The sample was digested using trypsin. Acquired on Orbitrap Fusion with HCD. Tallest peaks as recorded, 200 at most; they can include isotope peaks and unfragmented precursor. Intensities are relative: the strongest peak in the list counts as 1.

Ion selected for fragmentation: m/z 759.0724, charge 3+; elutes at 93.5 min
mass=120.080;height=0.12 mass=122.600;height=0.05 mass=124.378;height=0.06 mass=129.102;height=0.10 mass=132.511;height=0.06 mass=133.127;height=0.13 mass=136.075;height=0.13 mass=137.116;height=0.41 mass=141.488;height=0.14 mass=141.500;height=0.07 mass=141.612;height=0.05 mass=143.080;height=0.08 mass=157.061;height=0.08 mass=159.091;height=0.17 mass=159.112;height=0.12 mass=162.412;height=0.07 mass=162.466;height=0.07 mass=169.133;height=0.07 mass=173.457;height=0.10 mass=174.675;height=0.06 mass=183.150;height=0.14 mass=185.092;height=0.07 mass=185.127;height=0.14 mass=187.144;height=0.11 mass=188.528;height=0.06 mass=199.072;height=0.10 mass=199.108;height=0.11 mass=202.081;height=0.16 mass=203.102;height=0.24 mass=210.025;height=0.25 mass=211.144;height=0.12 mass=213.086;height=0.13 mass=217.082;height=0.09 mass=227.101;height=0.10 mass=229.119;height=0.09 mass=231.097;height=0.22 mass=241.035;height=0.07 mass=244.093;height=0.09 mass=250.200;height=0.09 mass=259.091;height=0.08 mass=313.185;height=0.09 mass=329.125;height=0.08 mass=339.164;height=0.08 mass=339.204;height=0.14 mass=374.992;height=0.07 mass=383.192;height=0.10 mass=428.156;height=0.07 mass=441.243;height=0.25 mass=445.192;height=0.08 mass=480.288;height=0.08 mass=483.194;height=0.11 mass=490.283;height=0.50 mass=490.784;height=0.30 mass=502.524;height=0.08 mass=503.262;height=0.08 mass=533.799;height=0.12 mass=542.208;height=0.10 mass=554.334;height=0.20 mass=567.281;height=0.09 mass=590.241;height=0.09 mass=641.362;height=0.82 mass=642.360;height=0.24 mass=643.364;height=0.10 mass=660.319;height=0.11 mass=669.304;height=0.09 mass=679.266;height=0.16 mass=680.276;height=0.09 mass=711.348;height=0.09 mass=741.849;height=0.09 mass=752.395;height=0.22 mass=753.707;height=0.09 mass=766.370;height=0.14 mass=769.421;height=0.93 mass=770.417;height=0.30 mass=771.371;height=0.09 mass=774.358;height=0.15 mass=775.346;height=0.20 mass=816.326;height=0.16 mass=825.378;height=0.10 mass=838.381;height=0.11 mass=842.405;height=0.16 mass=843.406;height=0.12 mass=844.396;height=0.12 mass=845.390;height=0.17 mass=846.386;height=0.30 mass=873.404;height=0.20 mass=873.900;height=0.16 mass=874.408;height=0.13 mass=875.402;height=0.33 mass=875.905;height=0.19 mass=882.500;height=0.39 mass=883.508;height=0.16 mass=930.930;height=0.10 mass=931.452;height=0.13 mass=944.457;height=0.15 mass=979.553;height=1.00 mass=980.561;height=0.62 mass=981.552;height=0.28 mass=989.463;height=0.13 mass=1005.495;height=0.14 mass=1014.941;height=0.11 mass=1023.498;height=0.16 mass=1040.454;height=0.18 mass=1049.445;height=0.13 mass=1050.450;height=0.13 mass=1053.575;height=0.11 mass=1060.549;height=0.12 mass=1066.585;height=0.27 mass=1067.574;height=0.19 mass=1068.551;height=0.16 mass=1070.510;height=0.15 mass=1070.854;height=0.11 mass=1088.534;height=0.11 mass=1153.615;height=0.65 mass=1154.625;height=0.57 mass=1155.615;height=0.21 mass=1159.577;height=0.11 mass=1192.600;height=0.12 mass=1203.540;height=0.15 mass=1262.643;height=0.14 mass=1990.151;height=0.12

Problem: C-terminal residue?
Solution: Arginine, R.

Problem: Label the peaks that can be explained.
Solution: 185.127 [y1] | 250.200 [b2] | 313.185 [y2] | 339.204 [int. PLQ] | 441.243 [y3] | 480.288 [b4] | 490.283 [y8++] | 490.784 [y8++ isotope] | 503.262 [b9-H2O++] | 533.799 [y9++] | 554.334 [y4] | 641.362 [y5] | 642.360 [y5 isotope] | 643.364 [y5 2nd isotope] | 752.395 [y6-NH3] | 769.421 [y6] | 882.500 [y7] | 883.508 [y7 isotope] | 979.553 [y8] | 980.561 [y8 isotope] | 1005.495 [b9-H2O] | 1066.585 [y9] | 1153.615 [y10] | 1154.625 [y10 isotope] | 1192.600 [b11-NH3]

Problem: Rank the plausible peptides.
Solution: LK[+8.0142]ETIDNNSVSSPLQSLQQR[+10.0083]
ID confidence: near certain, 99%

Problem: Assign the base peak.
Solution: That's y8 at m/z 979.553, in other words the last 8 residues (PLQSLQQR), charge 1+.

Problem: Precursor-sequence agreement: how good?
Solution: The m/z should be 759.0718 in theory, so the error is +0.8 ppm.